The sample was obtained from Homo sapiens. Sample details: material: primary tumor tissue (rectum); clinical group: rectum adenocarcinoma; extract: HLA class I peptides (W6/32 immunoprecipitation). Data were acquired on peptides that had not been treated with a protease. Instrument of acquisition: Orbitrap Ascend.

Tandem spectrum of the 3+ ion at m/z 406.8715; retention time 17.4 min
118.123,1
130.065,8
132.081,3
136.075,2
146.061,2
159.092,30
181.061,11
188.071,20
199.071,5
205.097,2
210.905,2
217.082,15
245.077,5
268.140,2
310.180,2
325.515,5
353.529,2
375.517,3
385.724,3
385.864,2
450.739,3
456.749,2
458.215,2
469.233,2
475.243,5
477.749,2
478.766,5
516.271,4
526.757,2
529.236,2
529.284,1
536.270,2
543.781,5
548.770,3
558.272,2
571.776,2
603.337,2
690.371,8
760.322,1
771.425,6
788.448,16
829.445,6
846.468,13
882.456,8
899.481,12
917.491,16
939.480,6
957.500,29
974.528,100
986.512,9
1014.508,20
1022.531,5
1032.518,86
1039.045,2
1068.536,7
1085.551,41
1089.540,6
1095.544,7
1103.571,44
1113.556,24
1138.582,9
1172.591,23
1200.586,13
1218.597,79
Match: DEQRSKRGGW
Certainty: near certain
PTMs: none
Theoretical neutral mass: 1217.5901 Da
Precursor mass error: +2.1 ppm
Intensity explained: 54%
Backbone bonds with an ion: 8 of 9
Protein's organism: Homo sapiens
Measured neutral mass: 1217.593 Da
Stretches of unproven order: none
Explained peaks:
m/z 159.092: imm W
m/z 205.097: y1
m/z 217.082: a2
m/z 245.077: b2
m/z 325.515: y8+++
m/z 450.739: b7++
m/z 458.215: y4-NH3
m/z 475.243: y4
m/z 478.766: y8-H2O++
m/z 529.236: b4
m/z 543.781: y9-NH3++
m/z 603.337: y5
m/z 690.371: y6
m/z 829.445: y7-NH3
m/z 846.468: y7
m/z 882.456: b7-H2O
m/z 939.480: b8-H2O
m/z 974.528: y8
m/z 986.512: a9
m/z 1014.508: b9
m/z 1085.551: y9-H2O
m/z 1103.571: y9
m/z 1218.597: precursor